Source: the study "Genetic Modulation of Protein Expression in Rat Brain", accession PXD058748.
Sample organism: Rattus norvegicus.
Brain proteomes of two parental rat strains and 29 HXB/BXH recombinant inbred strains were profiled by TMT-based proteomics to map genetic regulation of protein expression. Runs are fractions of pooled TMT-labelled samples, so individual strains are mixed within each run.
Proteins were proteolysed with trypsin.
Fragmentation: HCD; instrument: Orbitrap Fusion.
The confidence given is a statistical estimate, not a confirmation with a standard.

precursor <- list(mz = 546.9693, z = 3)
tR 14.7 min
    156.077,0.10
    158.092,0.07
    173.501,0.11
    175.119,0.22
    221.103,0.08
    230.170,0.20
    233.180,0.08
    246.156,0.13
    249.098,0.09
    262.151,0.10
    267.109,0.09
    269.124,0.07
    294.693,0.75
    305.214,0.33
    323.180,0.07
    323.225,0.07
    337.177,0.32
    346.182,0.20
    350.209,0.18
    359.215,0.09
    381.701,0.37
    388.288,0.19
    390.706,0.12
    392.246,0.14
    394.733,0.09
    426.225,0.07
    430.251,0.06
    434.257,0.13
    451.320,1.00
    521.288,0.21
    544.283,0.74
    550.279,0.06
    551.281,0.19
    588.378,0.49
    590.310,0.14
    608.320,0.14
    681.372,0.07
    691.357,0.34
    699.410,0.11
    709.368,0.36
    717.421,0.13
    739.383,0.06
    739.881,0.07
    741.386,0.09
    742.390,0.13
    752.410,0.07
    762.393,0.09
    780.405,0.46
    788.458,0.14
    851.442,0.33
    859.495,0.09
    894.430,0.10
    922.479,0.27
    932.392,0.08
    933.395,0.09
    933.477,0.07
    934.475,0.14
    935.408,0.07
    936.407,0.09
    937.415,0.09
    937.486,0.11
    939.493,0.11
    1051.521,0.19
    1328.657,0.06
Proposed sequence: (+304.21)-SESTAAAEHK(+304.21)
Chance of being right: 99%
Mods: a TMTpro tag on the N-terminus and a TMTpro tag on K10; Formula: C57[13C]14H117N15[15N]4O24; Monoisotopic mass: 1637.8870 Da; Error: -0.6 ppm; Intensity explained: 56%; Observed mass: 1637.886 Da; Order taken from the database: none
Peak labels: y1 at 451.320, y2 at 588.378, y2(2+) at 294.693, y3 at 717.421, y3(2+) at 359.215, y4 at 788.458, y4(2+) at 394.733, y5 at 859.495, y5(2+) at 430.251, b1 at 392.246, b2 at 521.288, b3 at 608.320, b4 at 709.368, b5 at 780.405, b6 at 851.442, b7 at 922.479, b8 at 1051.521, y3-H2O at 699.410, y3-H2O(2+) at 350.209, b3-H2O at 590.310, b4-H2O at 691.357, b5-H2O at 762.393, a4 at 681.372, a5 at 752.410, int. EH-H2O at 249.098, int. EH at 267.109, tag ion at 305.214